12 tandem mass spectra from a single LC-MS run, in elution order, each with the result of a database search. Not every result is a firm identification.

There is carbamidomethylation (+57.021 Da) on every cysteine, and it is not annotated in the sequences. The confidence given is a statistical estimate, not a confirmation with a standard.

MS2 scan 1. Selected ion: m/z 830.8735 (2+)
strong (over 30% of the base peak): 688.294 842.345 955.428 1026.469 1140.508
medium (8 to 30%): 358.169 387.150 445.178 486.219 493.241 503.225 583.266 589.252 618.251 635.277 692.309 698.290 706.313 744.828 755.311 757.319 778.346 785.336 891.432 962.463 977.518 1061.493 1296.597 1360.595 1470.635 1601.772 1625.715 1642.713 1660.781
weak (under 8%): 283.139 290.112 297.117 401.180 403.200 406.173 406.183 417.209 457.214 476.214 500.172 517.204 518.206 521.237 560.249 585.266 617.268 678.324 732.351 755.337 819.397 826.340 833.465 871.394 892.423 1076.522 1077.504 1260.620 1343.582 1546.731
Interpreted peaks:
583.266  y4
698.290  y5
755.311  y6
842.345  y7
955.428  y8
1026.469  y9
1140.508  y10
1360.595  y12
744.828  y13^2
358.169  b4
521.237  b5
635.277  b6
706.313  b7
819.397  b8
778.346  y7-CH4SO
891.432  y8-CH4SO
962.463  y9-CH4SO
1296.597  y12-CH4SO
1470.635  y13-H2O
283.139  b3-H2O
503.225  b5-H2O
617.268  b6-H2O
618.251  b6-NH3
493.241  a5
678.324  a7
406.173  internal-GYNA
Assignment: ATQGYNALSGDFM(+15.99)NR
P(correct): 99%
Mods: oxidation on M13
Error: +0.8 ppm
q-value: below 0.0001

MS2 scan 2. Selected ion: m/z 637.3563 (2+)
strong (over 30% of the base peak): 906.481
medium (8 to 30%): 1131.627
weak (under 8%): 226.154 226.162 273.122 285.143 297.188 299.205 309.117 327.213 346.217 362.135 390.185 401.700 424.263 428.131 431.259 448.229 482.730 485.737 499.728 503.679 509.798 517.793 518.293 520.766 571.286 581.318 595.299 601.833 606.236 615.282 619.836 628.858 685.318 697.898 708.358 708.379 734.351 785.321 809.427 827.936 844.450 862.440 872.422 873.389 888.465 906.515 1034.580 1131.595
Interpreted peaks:
448.229  y3
595.299  y4
708.379  y5
809.427  y6
906.481  y7
1034.580  y8
517.793  y8^2
1131.627  y9
601.833  y10^2
888.465  y7-H2O
226.154  internal-PK
518.293  y8^2+i
Assignment: AAPKPTLFWSR
P(correct): 99%
Mods: none
Error: +0.1 ppm
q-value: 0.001

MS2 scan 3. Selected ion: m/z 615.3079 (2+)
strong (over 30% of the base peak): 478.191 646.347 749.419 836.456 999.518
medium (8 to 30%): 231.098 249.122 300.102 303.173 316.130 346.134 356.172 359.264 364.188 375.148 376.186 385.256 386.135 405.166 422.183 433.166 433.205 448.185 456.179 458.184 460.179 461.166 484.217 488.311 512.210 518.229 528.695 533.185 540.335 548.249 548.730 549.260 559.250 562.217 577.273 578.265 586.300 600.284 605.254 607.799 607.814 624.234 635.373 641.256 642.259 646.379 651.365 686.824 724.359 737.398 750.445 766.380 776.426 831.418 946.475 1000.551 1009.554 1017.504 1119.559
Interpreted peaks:
359.264  y3
488.311  y4
635.373  y5
749.419  y6
836.456  y7
999.518  y8
231.098  b2
376.186  internal-FEV
478.191  internal-SNFE
512.210  internal-YSNF
Assignment: TEYSNFEVLK
P(correct): 99%
Mods: none
Error: +3.0 ppm
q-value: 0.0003

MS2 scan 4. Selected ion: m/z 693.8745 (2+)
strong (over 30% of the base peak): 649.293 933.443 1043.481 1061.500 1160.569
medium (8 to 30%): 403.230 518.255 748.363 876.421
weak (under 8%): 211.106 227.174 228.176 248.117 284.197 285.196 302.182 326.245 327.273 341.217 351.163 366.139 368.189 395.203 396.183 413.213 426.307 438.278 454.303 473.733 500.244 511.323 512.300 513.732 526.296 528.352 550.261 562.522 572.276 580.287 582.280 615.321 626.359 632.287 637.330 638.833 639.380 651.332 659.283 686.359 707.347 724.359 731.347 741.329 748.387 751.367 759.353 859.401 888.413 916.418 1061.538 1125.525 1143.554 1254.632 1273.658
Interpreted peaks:
403.230  y3
518.255  y4
649.293  y5
748.363  y6
876.421  y7
933.443  y8
1061.500  y9
1160.569  y10
1273.658  y11
637.330  y11^2
227.174  b2
326.245  b3
454.303  b4
511.323  b5
639.380  b6
500.244  y4-H2O
859.401  y7-NH3
916.418  y8-NH3
1043.481  y9-H2O
572.276  y10-NH3^2
426.307  a4
341.217  internal-LVQ
413.213  internal-VQGQ
Assignment: ILVQGQVMDLDR
P(correct): 99%
Mods: none
Error: +0.5 ppm
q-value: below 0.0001

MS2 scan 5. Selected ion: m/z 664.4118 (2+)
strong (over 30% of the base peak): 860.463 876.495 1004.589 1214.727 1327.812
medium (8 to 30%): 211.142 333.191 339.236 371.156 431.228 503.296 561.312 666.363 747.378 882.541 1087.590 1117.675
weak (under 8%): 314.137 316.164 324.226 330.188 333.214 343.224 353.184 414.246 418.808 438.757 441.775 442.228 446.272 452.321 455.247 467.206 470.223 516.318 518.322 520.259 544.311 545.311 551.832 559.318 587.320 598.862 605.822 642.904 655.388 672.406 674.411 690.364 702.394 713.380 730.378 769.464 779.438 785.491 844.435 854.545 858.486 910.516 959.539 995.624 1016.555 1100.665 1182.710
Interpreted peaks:
333.191  y2
446.272  y3
503.296  y4
666.363  y5
779.438  y6
876.495  y7
1004.589  y8
1117.675  y9
1214.727  y10
211.142  b2
324.226  b3
452.321  b4
882.541  b8
441.775  b8^2
995.624  b9
316.164  y2-NH3
854.545  a8
1327.812  precursor
339.236  internal-PLK
431.228  internal-PIYG
544.311  internal-PIYGI
Assignment: IPLKPIYGIWK
P(correct): 99%
Mods: none
Error: +2.0 ppm
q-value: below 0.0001

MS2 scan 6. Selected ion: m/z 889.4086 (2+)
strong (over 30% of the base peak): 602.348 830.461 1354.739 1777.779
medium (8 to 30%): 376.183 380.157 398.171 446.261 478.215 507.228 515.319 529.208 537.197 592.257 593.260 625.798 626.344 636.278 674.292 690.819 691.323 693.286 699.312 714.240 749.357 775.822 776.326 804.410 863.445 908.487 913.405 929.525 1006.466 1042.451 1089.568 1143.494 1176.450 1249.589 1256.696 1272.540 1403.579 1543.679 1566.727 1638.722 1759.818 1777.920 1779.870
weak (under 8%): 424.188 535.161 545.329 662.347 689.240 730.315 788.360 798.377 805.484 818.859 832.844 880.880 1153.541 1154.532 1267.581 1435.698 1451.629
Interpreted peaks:
515.319  y5
602.348  y6
830.461  y8
929.525  y9
1089.568  y10
1249.589  y11
690.819  y12^2
1543.679  y13
398.171  b3
529.208  b4
689.240  b5
1176.450  b9
380.157  b3-H2O
880.880  precursor-NH3^2
535.161  internal-CCVD
Assignment: FSYMCCVDISPVATK
P(correct): 90%
Mods: only the fixed ones
Error: +8.0 ppm
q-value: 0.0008
Likely interfering peptide: VEFMETEDVCSFASK/2 at m/z 889.89, with b3 376.183, b4 507.228, y6 699.312, y7 798.377, y8 913.405, y9 1042.451, y10 1143.494, y11 1272.540, y12 1403.579

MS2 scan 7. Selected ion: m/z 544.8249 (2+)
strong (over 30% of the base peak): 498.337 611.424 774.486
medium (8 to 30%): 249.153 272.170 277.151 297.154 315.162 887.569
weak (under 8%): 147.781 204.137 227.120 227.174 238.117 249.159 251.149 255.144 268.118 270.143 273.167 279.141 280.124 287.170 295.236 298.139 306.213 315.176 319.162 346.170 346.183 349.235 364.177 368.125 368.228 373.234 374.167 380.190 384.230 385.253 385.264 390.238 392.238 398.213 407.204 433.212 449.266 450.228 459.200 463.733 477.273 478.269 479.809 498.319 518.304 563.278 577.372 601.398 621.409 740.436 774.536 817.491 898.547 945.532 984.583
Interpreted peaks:
272.170  y2
385.253  y3
498.337  y4
611.424  y5
306.213  y5^2
774.486  y6
887.569  y7
315.162  b3
817.491  b7
255.144  y2-NH3
368.228  y3-NH3
297.154  b3-H2O
298.139  b3-NH3
287.170  a3
227.174  internal-IL
249.159  internal-LY-CO
277.151  internal-LY
390.238  internal-LYI
Assignment: NSLYILIPR
P(correct): 99%
Mods: none
Error: -3.4 ppm
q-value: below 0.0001

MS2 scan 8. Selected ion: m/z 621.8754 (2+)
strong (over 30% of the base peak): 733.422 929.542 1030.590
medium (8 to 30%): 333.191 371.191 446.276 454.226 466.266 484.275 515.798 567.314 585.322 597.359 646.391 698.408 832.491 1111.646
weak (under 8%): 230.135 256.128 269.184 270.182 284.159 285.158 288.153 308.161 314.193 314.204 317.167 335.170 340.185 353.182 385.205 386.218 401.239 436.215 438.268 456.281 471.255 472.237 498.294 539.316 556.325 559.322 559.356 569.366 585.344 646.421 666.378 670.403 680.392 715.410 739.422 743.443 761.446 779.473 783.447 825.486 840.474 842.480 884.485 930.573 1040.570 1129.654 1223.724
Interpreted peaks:
333.191  y2
446.276  y3
559.356  y4
646.391  y5
733.422  y6
832.491  y7
929.542  y8
1030.590  y9
515.798  y9^2
1129.654  y10
314.204  b3
597.359  b6
715.410  y6-H2O
1111.646  y10-H2O
556.325  y10-H2O^2
666.378  b7-H2O
569.366  a6
284.159  internal-PVS
288.153  internal-SSI
371.191  internal-PVSS
385.205  internal-TPVS
401.239  internal-SSII
484.275  internal-PVSSI
Assignment: IVTPVSSIIWK
P(correct): 99%
Mods: none
Error: -1.7 ppm
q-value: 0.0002

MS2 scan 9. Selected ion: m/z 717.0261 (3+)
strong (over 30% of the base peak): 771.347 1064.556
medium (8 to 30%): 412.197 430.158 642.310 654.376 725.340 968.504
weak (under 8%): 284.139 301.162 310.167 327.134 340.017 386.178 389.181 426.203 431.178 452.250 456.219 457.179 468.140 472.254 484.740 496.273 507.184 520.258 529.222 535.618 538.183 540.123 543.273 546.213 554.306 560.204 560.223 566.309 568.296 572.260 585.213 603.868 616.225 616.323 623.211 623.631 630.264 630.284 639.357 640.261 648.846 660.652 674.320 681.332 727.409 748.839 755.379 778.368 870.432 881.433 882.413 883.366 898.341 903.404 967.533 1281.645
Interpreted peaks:
554.306  y4
1064.556  y8
568.296  y9^2
642.310  b7
771.347  b8
870.432  b9
412.197  internal-PWQ
Assignment: IVGGDEAEVGSAPWQVMLYK
P(correct): 90%
Mods: none
Error: +0.2 ppm
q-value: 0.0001

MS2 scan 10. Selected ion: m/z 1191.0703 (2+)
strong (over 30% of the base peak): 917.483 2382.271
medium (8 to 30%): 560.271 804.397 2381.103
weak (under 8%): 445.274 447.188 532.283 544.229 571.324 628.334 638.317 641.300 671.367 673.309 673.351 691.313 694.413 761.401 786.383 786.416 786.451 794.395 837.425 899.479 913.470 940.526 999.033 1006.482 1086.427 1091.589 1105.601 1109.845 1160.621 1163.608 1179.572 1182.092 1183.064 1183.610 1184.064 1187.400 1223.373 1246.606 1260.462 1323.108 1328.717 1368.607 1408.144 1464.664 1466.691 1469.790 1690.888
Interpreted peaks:
445.274  y4
761.401  y7
1464.664  y13
447.188  b4
560.271  b5
673.351  b6
804.397  b7
917.483  b8
786.383  b7-H2O
899.479  b8-H2O
Assignment: DLSMLIMLPNTM(+15.99)EDNTTGLQK
P(correct): 90%
Mods: oxidation on M12
Error: -2.7 ppm
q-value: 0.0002

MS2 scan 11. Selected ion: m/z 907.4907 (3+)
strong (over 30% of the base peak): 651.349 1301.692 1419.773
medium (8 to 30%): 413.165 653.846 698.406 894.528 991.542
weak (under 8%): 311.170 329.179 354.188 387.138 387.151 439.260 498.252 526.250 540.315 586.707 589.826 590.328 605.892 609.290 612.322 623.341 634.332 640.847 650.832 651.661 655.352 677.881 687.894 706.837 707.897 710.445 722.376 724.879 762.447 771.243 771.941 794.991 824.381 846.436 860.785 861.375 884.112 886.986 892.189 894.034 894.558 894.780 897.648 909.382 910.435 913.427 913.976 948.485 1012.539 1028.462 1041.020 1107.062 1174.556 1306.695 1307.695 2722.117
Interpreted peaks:
991.542  y9
1301.692  y13
651.349  y13^2
707.897  y14^2
913.976  y18^2
698.406  b6
894.528  b8
1306.695  b12
653.846  b12^2
1419.773  b13
439.260  b8-NH3^2
311.170  internal-PGGV
413.165  internal-PADE
526.250  internal-PADEI
609.290  internal-PVPADE
Assignment: KLDIDIPVPADEIPGGVDSEISLSLK
P(correct): 60%
Lower-ranked matches: none of these (40%)

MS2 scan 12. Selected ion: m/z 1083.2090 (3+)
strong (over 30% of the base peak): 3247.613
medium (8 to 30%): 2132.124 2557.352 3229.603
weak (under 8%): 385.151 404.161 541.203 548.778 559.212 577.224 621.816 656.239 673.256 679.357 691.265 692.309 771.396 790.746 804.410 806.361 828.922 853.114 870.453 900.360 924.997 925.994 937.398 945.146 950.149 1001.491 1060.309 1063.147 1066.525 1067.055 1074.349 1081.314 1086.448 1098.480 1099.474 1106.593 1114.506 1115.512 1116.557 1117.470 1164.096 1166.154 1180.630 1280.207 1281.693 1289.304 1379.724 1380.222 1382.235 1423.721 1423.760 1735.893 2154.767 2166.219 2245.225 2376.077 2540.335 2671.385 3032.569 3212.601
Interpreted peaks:
1116.557  y9
804.410  y13^2
1735.893  y14
924.997  y15^2
2132.124  y18
2245.225  y19
2557.352  y22
2671.385  y23
1379.724  y24^2
577.224  b5
691.265  b6
1066.525  b19^2
1001.491  y8-H2O
2540.335  y22-NH3
385.151  b3-H2O
559.212  b5-H2O
673.256  b6-H2O
1098.480  b10-H2O
1099.474  b10-NH3
3247.613  precursor
1380.222  y24^2+i
Assignment: ESWSSNPTNLPSVLQQIHLPITDQNLCR
P(correct): 90%
Mods: only the fixed ones
Error: -1.2 ppm
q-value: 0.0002

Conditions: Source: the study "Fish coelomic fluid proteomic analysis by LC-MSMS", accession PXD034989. Proteolytic enzyme: trypsin. Instrument = timsTOF Pro.